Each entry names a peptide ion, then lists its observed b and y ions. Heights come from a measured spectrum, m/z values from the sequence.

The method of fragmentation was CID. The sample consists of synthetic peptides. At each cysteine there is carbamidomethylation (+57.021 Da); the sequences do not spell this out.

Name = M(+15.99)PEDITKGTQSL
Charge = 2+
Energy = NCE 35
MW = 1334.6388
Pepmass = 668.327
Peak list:
#1 219.1339 : 17 y2
#2 245.0954 : 20 b2
#3 347.1925 : 8 y3
#4 374.1380 : 25 b3
#5 416.1995 : 1 b7++
#6 424.2478 : 1 y8++
#7 448.2402 : 2 y4
#8 489.1650 : 31 b4
#9 495.2340 : 5 b9++
#10 505.2617 : 24 y5
#11 546.2826 : 3 y10++
#12 559.2634 : 47 b10++
#13 594.8090 : 46 y11++
#14 602.2490 : 67 b5
#15 602.7794 : 66 b11++
#16 633.3566 : 44 y6
#17 703.2967 : 31 b6
#18 734.4043 : 100 y7
#19 831.3917 : 22 b7
#20 847.4883 : 36 y8
#21 888.4131 : 7 b8
#22 962.5153 : 65 y9
#23 989.4608 : 25 b9
#24 1091.5579 : 35 y10
#25 1117.5194 : 23 b10
#26 1188.6107 : 7 y11
#27 1204.5514 : 1 b11

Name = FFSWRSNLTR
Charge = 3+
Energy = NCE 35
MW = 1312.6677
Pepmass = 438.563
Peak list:
#1 175.1190 : 1 y1
#2 195.1290 : 1 y3++
#3 252.1505 : 1 y4++
#4 276.1666 : 1 y2
#5 295.1441 : 22 b2
#6 362.6819 : 1 b5++
#7 373.7170 : 2 y6++
#8 382.1761 : 2 b3
#9 389.2507 : 1 y3
#10 406.1979 : 1 b6++
#11 463.2194 : 1 b7++
#12 466.7567 : 8 y7++
#13 503.2936 : 1 y4
#14 510.2727 : 100 y8++
#15 519.7614 : 1 b8++
#16 568.2554 : 1 b4
#17 570.2853 : 1 b9++
#18 583.8069 : 15 y9++
#19 590.3256 : 2 y5
#20 724.3566 : 1 b5
#21 811.3886 : 1 b6
#22 925.4315 : 1 b7
#23 1019.5381 : 1 y8

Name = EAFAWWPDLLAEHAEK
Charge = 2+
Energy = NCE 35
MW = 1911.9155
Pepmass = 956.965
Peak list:
#1 276.1554 : 1 y2
#2 347.1925 : 1 y3
#3 348.1554 : 2 b3
#4 419.1925 : 2 b4
#5 484.2514 : 4 y4
#6 605.2719 : 9 b5
#7 613.2940 : 3 y5
#8 654.8328 : 3 y11++
#9 684.3311 : 7 y6
#10 747.8724 : 7 y12++
#11 783.3910 : 8 y13++
#12 783.8724 : 8 b13++
#13 791.3511 : 24 b6
#14 797.4152 : 5 y7
#15 819.3910 : 1 b14++
#16 856.9252 : 4 y14++
#17 883.9123 : 2 b15++
#18 888.4039 : 1 b7
#19 892.4437 : 2 y15++
#20 910.4993 : 9 y8
#21 1003.4308 : 2 b8
#22 1025.5262 : 4 y9
#23 1116.5149 : 2 b9
#24 1122.5790 : 100 y10
#25 1229.5990 : 3 b10
#26 1300.6361 : 1 b11
#27 1308.6583 : 50 y11
#28 1429.6787 : 3 b12
#29 1494.7375 : 11 y12
#30 1565.7747 : 2 y13
#31 1566.7375 : 3 b13
#32 1637.7747 : 1 b14
#33 1712.8431 : 1 y14
#34 1766.8173 : 1 b15